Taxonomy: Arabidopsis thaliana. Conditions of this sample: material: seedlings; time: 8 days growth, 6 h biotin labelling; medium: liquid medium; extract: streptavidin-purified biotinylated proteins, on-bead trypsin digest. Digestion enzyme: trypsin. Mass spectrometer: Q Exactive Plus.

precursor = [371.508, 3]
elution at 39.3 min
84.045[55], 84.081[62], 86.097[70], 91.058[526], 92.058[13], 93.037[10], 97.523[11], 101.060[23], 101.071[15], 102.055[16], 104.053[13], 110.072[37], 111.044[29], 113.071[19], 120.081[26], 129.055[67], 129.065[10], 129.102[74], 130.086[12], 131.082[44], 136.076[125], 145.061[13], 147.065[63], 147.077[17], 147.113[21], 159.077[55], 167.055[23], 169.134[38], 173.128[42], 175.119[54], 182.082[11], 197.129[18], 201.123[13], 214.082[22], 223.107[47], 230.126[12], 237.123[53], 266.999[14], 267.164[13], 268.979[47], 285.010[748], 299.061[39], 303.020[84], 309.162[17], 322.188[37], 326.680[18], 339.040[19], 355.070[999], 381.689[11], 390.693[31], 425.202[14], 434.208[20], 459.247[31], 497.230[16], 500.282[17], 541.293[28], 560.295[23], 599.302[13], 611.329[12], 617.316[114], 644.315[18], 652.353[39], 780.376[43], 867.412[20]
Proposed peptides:
1. TGSSYGTHFR, probability 99%
PTMs: none
Molecular formula: C48H69N15O16
Share of listed intensity explained: 17%
Cleavages seen: 8 of 9
Neutral mass: 1111.502 Da
Cleavage: one end was not made by the enzyme
Peak assignments:
- immonium H, 110.072
- immonium F, 120.081
- a2, 131.082
- immonium Y, 136.076
- b2, 159.077
- y1, 175.119
- y3++, 230.126
- y5++, 309.162
- y2, 322.188
- y6-H2O++, 381.689
- y6++, 390.693
- y7-H2O++, 425.202
- y7++, 434.208
- y3, 459.247
- y9-H2O++, 497.230
- y4, 560.295
- y5-H2O, 599.302
- y5, 617.316
- y6, 780.376
- y7, 867.412